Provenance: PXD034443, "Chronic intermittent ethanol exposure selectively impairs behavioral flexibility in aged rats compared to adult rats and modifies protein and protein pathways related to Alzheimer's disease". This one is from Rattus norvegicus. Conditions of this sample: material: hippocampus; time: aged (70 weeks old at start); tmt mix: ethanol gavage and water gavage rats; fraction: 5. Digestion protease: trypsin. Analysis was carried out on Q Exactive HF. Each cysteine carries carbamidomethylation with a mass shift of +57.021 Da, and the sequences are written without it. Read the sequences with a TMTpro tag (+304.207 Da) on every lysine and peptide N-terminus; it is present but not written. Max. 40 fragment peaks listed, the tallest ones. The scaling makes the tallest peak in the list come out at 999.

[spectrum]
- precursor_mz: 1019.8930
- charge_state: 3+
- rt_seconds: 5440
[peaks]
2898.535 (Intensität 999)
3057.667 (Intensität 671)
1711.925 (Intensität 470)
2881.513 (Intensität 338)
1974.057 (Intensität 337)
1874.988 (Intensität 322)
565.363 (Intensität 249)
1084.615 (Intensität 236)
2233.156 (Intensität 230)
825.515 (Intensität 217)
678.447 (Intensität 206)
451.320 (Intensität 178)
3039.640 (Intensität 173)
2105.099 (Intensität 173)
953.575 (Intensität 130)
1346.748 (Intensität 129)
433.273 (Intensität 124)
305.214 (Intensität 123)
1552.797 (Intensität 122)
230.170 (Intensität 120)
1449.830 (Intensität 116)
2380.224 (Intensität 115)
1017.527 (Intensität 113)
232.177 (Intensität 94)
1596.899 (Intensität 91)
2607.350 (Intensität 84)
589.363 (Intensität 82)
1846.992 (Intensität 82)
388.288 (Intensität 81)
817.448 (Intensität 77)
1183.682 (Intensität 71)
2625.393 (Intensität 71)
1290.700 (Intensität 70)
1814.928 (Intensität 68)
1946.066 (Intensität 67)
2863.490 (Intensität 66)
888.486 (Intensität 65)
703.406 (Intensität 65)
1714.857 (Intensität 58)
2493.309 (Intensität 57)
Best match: QGVNNAEKFDYVMQFLNK, 99%
Chemical formula: C120[13C]21H220N28[15N]6O38S
Intensity explained: 69%
Backbone bonds with an ion: 16 of 17
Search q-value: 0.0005
Neutral mass: 3056.657 Da
Order not fixed by the main ion series: G2-V3
Marked peaks:
  451.32 y(1)+
  565.36 y(2)+
  678.45 y(3)+
  825.52 y(4)+
  953.58 y(5)+
  1084.62 y(6)+
  1183.68 y(7)+
  1346.75 y(8)+
  2625.39 y(17)+
  433.27 b(1)+
  589.36 b(3)+
  703.41 b(4)+
  817.45 b(5)+
  888.49 b(6)+
  1017.53 b(7)+
  1449.83 b(8)+
  1596.90 b(9)+
  1711.93 b(10)+
  1874.99 b(11)+
  1974.06 b(12)+
  2105.10 b(13)+
  2233.16 b(14)+
  2380.22 b(15)+
  2493.31 b(16)+
  2607.35 b(17)+
  1846.99 a(11)+
  1946.07 a(12)+
  3057.67 precursor+
  305.21 intact tag